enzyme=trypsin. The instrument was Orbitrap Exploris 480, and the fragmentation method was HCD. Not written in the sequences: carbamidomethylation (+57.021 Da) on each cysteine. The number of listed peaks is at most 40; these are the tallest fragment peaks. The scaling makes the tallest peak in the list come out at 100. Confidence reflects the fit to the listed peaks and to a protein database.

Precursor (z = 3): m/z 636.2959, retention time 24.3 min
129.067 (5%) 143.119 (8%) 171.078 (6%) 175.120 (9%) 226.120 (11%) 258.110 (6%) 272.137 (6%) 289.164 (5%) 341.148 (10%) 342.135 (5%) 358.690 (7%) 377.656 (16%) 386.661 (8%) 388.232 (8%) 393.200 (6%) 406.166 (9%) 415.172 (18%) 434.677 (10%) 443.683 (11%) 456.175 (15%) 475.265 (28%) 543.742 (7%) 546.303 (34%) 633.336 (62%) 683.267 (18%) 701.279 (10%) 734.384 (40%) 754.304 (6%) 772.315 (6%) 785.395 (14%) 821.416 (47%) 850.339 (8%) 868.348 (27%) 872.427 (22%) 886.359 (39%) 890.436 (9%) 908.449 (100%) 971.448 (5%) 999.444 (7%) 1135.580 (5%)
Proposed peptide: PQDDSGTAGGISSTSASVNR
How sure: high
Mods: none
Calculated monoisotopic mass: 1905.8664 Da
Error: -0.3 ppm
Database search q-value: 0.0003
Order not fixed by the main ion series: P1-Q2, S5-T7
Peak identities:
- 175.120: y(1) +R
- 289.164: y(2) +N
- 388.232: y(3) +V
- 475.265: y(4) +S
- 546.303: y(5) +A
- 633.336: y(6) +S
- 734.384: y(7) +T
- 821.416: y(8) +S
- 908.449: y(9) +S
- 1135.580: y(12) +GGI
- 226.120: b(2) +PQ
- 341.148: b(3) +D
- 456.175: b(4) +D
- 701.279: b(7) +SGT
- 772.315: b(8) +A
- 886.359: b(10) +GG
- 999.444: b(11) +I
- 272.137: y(2)-NH3
- 358.690: y(7)-H2O(2+)
- 890.436: y(9)-H2O
- 683.267: b(7)-H2O
- 754.304: b(8)-H2O
- 868.348: b(10)-H2O
- 971.448: a(11)
- 129.067: int(AG)